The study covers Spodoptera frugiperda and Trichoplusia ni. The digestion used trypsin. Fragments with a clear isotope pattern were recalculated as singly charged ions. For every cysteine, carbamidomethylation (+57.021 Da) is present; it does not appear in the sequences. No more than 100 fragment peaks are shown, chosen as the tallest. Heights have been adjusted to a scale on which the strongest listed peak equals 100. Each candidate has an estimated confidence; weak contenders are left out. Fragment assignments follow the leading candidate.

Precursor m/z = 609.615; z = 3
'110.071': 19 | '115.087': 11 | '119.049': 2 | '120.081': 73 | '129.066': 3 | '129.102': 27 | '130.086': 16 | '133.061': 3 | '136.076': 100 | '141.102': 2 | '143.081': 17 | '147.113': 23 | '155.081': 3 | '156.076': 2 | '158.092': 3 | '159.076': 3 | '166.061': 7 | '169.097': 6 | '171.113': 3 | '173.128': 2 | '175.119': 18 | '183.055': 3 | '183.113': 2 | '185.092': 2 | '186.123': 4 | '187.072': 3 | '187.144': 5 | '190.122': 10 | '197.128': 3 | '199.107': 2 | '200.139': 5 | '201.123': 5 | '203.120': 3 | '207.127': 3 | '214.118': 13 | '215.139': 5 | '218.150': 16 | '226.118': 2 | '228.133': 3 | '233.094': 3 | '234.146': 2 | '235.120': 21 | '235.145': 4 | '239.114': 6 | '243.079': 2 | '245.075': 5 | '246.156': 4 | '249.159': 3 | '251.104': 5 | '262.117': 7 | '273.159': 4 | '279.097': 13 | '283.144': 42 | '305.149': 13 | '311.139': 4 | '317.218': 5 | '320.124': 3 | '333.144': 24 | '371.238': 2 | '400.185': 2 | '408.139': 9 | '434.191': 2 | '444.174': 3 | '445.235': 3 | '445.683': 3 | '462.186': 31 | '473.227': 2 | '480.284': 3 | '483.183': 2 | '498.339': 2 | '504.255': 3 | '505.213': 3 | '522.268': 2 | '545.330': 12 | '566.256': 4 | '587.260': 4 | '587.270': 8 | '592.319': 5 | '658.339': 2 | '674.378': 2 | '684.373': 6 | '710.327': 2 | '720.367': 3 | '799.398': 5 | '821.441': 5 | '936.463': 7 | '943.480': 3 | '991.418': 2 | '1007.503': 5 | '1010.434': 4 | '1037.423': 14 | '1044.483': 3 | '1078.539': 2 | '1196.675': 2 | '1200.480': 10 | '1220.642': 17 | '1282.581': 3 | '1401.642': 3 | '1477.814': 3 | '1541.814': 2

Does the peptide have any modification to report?
No.

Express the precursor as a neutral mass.
Neutral mass: 1825.823 Da; formula: (m/z − 1.00728) × 3.

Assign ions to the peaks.
147.113 -> y1, 218.150 -> y2, 317.218 -> y3, 480.284 -> y4, 684.373 -> y6, 799.398 -> y7, 1044.483 -> y9, 1282.581 -> y11, 710.327 -> y12 2+, 311.139 -> b2, 1200.480 -> b10, 129.102 -> y1-H2O, 130.086 -> y1-NH3, 200.139 -> y2-H2O, 201.123 -> y2-NH3, 1401.642 -> y12-H2O, 1010.434 -> b8-H2O, 283.144 -> a2, 171.113 -> int. VA, 235.120 -> int. PH, 239.114 -> int. HT, 320.124 -> int. DGF, 473.227 -> int. PHTH, 587.270 -> int. PHTHN, 110.071 -> immonium H, 120.081 -> immonium F, 136.076 -> immonium Y

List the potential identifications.
FYPHTHNMDGFYVAK
Confidence in the match: firm